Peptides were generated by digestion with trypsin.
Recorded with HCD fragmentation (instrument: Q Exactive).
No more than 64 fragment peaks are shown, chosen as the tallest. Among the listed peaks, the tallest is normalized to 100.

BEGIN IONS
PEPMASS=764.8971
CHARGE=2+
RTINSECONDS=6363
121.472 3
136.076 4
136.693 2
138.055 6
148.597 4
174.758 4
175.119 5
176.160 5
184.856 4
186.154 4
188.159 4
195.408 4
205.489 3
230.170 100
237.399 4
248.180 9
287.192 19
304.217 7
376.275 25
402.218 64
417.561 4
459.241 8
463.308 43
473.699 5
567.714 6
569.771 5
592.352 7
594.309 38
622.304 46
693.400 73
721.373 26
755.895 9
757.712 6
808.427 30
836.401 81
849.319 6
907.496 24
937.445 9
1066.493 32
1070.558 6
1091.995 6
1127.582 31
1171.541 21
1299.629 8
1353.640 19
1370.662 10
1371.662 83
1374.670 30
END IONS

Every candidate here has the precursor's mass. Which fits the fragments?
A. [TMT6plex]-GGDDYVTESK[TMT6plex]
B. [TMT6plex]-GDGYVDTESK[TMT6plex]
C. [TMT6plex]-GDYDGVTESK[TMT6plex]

[TMT6plex]-GDGYVDTESK[TMT6plex], listed as B.

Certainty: 0.99
Peak identities:
230.170,intact tag
836.401,b(6)+
693.400,y(4)+
402.218,b(2)+
622.304,b(4)+
463.308,y(2)+
594.309,a(4)+
1066.493,b(8)+
1127.582,y(8)+
808.427,y(5)+
721.373,b(5)+
376.275,y(1)+
907.496,y(6)+
287.192,b(1)+
937.445,b(7)+
755.895,p-H2O++
459.241,b(3)+
592.352,y(3)+
1070.558,y(7)+
136.076,imm(Y)